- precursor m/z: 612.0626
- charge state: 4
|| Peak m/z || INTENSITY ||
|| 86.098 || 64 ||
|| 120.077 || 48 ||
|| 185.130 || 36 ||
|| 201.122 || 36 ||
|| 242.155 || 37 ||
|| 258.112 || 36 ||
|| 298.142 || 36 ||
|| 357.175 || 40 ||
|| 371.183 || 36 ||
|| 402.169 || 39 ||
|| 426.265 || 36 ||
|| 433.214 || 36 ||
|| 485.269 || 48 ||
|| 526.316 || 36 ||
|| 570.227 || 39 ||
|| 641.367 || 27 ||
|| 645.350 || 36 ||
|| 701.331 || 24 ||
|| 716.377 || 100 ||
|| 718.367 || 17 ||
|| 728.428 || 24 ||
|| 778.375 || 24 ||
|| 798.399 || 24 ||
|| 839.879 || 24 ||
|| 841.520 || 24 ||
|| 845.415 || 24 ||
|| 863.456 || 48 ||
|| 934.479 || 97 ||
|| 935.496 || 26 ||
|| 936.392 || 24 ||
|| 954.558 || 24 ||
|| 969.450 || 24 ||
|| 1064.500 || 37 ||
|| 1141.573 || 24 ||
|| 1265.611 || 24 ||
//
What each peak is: y6 (716.377), y7 +F (863.456), y8 +A (934.479), y15++ (839.879), b2 +AI (185.130), b4 +LQ (426.265), y7-H2O (845.415), b21-NH3++ (1141.573), int(QEV) (357.175), immonium L/I (86.098)
Ranking:
- AILQEVLDADLSNEAFPFSTHK | good
Modified residues: none; Calculated monoisotopic mass: 2444.2224 Da; Precursor error: -0.4 ppm; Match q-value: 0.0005

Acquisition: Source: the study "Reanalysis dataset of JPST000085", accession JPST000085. Biological source: Homo sapiens. Conditions of this sample: strain: 585A1 induced pluripotent stem cell line; material: cells. The proteins underwent trypsin digestion. The instrument in this experiment was TripleTOF 5600.